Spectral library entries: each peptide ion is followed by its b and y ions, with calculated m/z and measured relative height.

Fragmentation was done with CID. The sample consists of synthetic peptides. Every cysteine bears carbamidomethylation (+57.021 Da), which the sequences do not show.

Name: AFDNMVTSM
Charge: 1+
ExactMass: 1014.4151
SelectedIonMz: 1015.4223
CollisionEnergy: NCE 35
moz: [334.140, 338.138, 437.206, 448.183, 568.247, 579.223, 678.292, 682.290, 779.339, 797.317, 866.371, 944.385]
intensity: [40, 9, 28, 42, 56, 446, 1000, 53, 580, 51, 665, 31]
annotation: ["b3", "y3", "y4", "b4", "y5", "b5", "b6", "y6", "b7", "y7", "b8", "y8"]

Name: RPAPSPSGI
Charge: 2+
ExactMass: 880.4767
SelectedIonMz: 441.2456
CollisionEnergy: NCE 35
moz: [132.102, 189.123, 254.161, 255.145, 276.155, 303.672, 325.198, 347.188, 373.208, 375.698, 422.251, 460.240, 509.283, 557.293, 606.336, 628.330, 693.368, 750.389]
intensity: [72, 301, 638, 66, 20, 35, 308, 72, 904, 342, 42, 43, 1000, 233, 7, 475, 708, 649]
annotation: ["y1", "y2", "b2", "b5 2+", "y3", "b6 2+", "b3", "b7 2+", "y4", "b8 2+", "b4", "y5", "b5", "y6", "b6", "y7", "b7", "b8"]

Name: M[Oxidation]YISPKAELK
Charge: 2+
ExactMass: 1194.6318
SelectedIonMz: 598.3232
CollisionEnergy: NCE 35
moz: [260.197, 311.106, 343.216, 368.689, 386.732, 389.239, 404.207, 424.190, 443.274, 460.277, 468.728, 511.222, 525.270, 608.275, 685.424, 736.370, 772.456, 807.407, 885.540, 936.450, 1048.604, 1049.534]
intensity: [410, 227, 17, 1, 22, 17, 4, 512, 57, 70, 11, 105, 54, 7, 392, 21, 1000, 20, 573, 652, 77, 172]
annotation: ["y2", "b2", "y6 2+", "b6 2+", "y7 2+", "y3", "b7 2+", "b3", "y8 2+", "y4", "b8 2+", "b4", "b9 2+", "b5", "y6", "b6", "y7", "b7", "y8", "b8", "y9", "b9"]

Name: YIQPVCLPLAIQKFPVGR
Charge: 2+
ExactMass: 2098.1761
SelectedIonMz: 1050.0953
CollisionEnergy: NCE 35
moz: [331.209, 405.213, 428.262, 502.266, 508.306, 575.330, 601.334, 613.374, 669.916, 703.425, 749.932, 761.365, 762.934, 799.466, 831.484, 836.468, 847.992, 874.449, 912.022, 934.529, 944.568, 968.564, 971.502, 1015.605, 1084.586, 1128.689, 1155.623, 1225.742, 1268.707, 1338.826, 1396.766, 1498.856, 1524.861, 1597.925, 1671.929, 1694.977, 1768.982, 1823.036, 1868.050, 1925.072]
intensity: [7, 40, 148, 20, 10, 124, 35, 47, 34, 90, 88, 48, 19, 39, 166, 17, 1000, 121, 134, 31, 140, 82, 33, 120, 22, 46, 60, 885, 73, 218, 53, 239, 39, 43, 168, 465, 4, 20, 21, 30]
annotation: ["y3", "b3", "y4", "b4", "y9 2+", "y5", "b5", "y11 2+", "y12 2+", "y6", "y13 2+", "b6", "b13 2+", "y14 2+", "y7", "b14 2+", "y15 2+", "b7", "y16 2+", "b16 2+", "y8", "y17 2+", "b8", "y9", "b9", "y10", "b10", "y11", "b11", "y12", "b12", "y13", "b13", "y14", "b14", "y15", "b15", "y16", "b16", "b17"]

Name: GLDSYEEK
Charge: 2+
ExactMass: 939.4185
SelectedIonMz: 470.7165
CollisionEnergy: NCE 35
moz: [147.113, 171.113, 276.155, 284.634, 286.140, 328.150, 373.172, 385.664, 405.198, 442.206, 536.235, 568.261, 655.293, 665.278, 770.320, 794.320]
intensity: [8, 171, 29, 1, 82, 3, 45, 22, 39, 15, 19, 74, 202, 25, 1000, 28]
annotation: ["y1", "b2", "y2", "y4 2+", "b3", "y5 2+", "b4", "y6 2+", "y3", "y7 2+", "b5", "y4", "y5", "b6", "y6", "b7"]

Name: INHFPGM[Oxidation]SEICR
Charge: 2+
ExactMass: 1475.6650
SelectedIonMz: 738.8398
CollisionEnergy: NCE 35
moz: [228.134, 335.150, 365.193, 406.175, 407.189, 448.234, 483.213, 512.262, 515.227, 556.747, 577.276, 625.276, 651.784, 664.308, 682.298, 811.344, 813.371, 868.365, 900.403, 965.418, 1029.446, 1112.486, 1142.530, 1249.545, 1302.561, 1363.588]
intensity: [2, 6, 172, 5, 20, 26, 27, 247, 11, 27, 16, 400, 27, 48, 37, 6, 11, 21, 17, 1000, 19, 188, 14, 20, 17, 3]
annotation: ["b2", "y2", "b3", "y6 2+", "b7 2+", "y3", "y8 2+", "b4", "b9 2+", "y9 2+", "y4", "y10 2+", "b11 2+", "y5", "y11 2+", "y6", "b7", "y7", "b8", "y8", "b9", "y9", "b10", "y10", "b11", "y11"]

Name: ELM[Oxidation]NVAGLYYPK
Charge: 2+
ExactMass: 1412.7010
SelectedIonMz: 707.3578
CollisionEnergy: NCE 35
moz: [243.134, 244.166, 390.169, 407.229, 504.212, 512.777, 570.292, 586.294, 603.281, 642.836, 674.318, 683.376, 731.339, 740.398, 811.435, 844.423, 910.503, 1007.487, 1024.546, 1170.550, 1171.582, 1267.603]
intensity: [2, 125, 15, 341, 11, 1, 218, 259, 167, 8, 71, 57, 8, 407, 1000, 51, 48, 172, 107, 125, 52, 4]
annotation: ["b2", "y2", "b3", "y3", "b4", "y9 2+", "y4", "y10 2+", "b5", "y11 2+", "b6", "y5", "b7", "y6", "y7", "b8", "y8", "b9", "y9", "b10", "y10", "b11"]

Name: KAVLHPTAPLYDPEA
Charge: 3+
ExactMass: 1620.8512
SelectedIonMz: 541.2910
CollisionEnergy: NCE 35
moz: [200.139, 219.098, 275.179, 299.208, 316.150, 374.229, 409.748, 412.292, 431.177, 458.274, 514.816, 549.351, 594.241, 596.348, 646.404, 653.861, 662.333, 702.388, 707.325, 711.867, 747.385, 747.451, 766.909, 804.377, 818.488, 875.415, 915.541, 976.462, 1028.625, 1191.688]
intensity: [7, 12, 1, 11, 304, 3, 17, 8, 94, 6, 129, 12, 23, 240, 9, 1000, 3, 163, 4, 6, 10, 10, 500, 6, 9, 1, 1, 1, 1, 1]
annotation: ["b2", "y2", "b5 2+", "b3", "y3", "b7 2+", "b8 2+", "b4", "y4", "b9 2+", "b10 2+", "b5", "y5", "b11 2+", "b6", "b12 2+", "y12 2+", "b13 2+", "y6", "y13 2+", "y14 2+", "b7", "b14 2+", "y7", "b8", "y8", "b9", "y9", "b10", "b11"]

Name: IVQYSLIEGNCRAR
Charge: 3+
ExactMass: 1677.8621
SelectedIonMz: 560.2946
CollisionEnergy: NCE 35
moz: [175.119, 213.160, 246.156, 281.648, 338.669, 341.218, 367.180, 402.257, 431.701, 488.243, 504.282, 544.785, 588.301, 591.314, 669.833, 676.331, 704.398, 717.364, 733.862, 783.396, 817.482, 862.395, 946.524, 1003.546, 1277.620]
intensity: [1, 66, 4, 1, 4, 41, 15, 1, 24, 42, 13, 40, 84, 5, 291, 2, 4, 8, 1000, 73, 2, 1, 3, 1, 1]
annotation: ["y1", "b2", "y2", "y4 2+", "y5 2+", "b3", "y6 2+", "y3", "y7 2+", "y8 2+", "b4", "y9 2+", "y10 2+", "b5", "y11 2+", "y5", "b6", "b12 2+", "y12 2+", "y13 2+", "b7", "y7", "b8", "b9", "b11"]

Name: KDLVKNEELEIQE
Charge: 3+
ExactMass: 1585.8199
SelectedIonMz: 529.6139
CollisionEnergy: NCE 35
moz: [148.060, 179.110, 244.129, 276.119, 357.213, 389.203, 414.235, 456.282, 478.756, 518.246, 535.298, 566.280, 584.377, 599.819, 631.330, 656.361, 672.356, 698.420, 720.391, 729.870, 760.372, 827.462, 889.415, 956.505, 1003.458, 1069.589, 1198.631, 1311.715]
intensity: [1, 1, 6, 20, 6, 17, 10, 41, 11, 59, 15, 15, 4, 135, 4, 329, 20, 4, 1000, 56, 5, 1, 1, 2, 1, 1, 1, 1]
annotation: ["y1", "b3 2+", "b2", "y2", "b3", "y3", "b7 2+", "b4", "b8 2+", "y4", "b9 2+", "y9 2+", "b5", "b10 2+", "y5", "b11 2+", "y11 2+", "b6", "b12 2+", "y12 2+", "y6", "b7", "y7", "b8", "y8", "b9", "b10", "b11"]

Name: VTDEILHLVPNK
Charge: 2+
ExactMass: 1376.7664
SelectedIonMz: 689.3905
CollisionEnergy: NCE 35
moz: [201.123, 261.156, 316.150, 354.214, 358.208, 410.756, 445.193, 457.277, 461.256, 467.298, 531.819, 558.277, 559.316, 570.361, 589.332, 616.338, 639.856, 671.361, 707.420, 808.420, 820.504, 921.504, 933.588, 1020.572, 1062.631, 1117.625, 1177.658, 1231.668, 1278.705]
intensity: [3, 29, 8, 2, 476, 5, 21, 169, 1, 7, 34, 32, 8, 75, 79, 5, 47, 78, 142, 77, 137, 296, 42, 1000, 22, 16, 50, 36, 2]
annotation: ["b2", "y2", "b3", "y6 2+", "y3", "y7 2+", "b4", "y4", "b8 2+", "y8 2+", "y9 2+", "b5", "b10 2+", "y5", "y10 2+", "b11 2+", "y11 2+", "b6", "y6", "b7", "y7", "b8", "y8", "b9", "y9", "b10", "y10", "b11", "y11"]

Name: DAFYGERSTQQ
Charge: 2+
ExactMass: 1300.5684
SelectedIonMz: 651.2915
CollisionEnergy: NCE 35
moz: [187.071, 275.135, 310.162, 334.140, 376.183, 403.194, 420.188, 463.215, 484.725, 497.203, 554.225, 558.259, 578.257, 593.778, 619.316, 683.267, 748.358, 805.380, 839.368, 926.400, 968.443, 1027.448, 1115.512, 1155.506]
intensity: [11, 81, 1, 410, 59, 5, 2, 125, 203, 226, 83, 633, 232, 55, 277, 116, 165, 1000, 304, 173, 631, 392, 37, 987]
annotation: ["b2", "y2", "y5 2+", "b3", "y3", "y7 2+", "b7 2+", "y4", "y8 2+", "b4", "b5", "y9 2+", "b10 2+", "y10 2+", "y5", "b6", "y6", "y7", "b7", "b8", "y8", "b9", "y9", "b10"]

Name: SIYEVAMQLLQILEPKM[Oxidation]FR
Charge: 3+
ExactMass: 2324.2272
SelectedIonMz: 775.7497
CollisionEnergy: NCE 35
moz: [235.115, 299.163, 322.187, 347.689, 364.187, 412.210, 468.752, 469.223, 493.229, 525.294, 589.324, 592.298, 597.318, 663.335, 694.370, 702.408, 766.437, 794.375, 823.413, 831.957, 867.476, 917.010, 922.434, 936.497, 981.531, 1002.531, 1035.518, 1049.581, 1063.063, 1076.065, 1119.605, 1148.602, 1177.640, 1276.661, 1290.724, 1389.745, 1502.829, 1531.866, 1631.871]
intensity: [2, 7, 27, 58, 37, 305, 41, 41, 89, 41, 89, 107, 15, 158, 33, 123, 315, 20, 32, 555, 1000, 515, 39, 18, 375, 1, 36, 5, 818, 2, 7, 25, 6, 7, 6, 22, 149, 1, 6]
annotation: ["y3 2+", "y4 2+", "y2", "y5 2+", "b3", "y6 2+", "y7 2+", "y3", "b4", "y8 2+", "y9 2+", "b5", "y4", "b6", "y5", "y11 2+", "y12 2+", "b7", "y6", "y13 2+", "y14 2+", "y15 2+", "b8", "y7", "y16 2+", "b17 2+", "b9", "y8", "y17 2+", "b18 2+", "y18 2+", "b10", "y9", "b11", "y10", "b12", "b13", "y12", "b14"]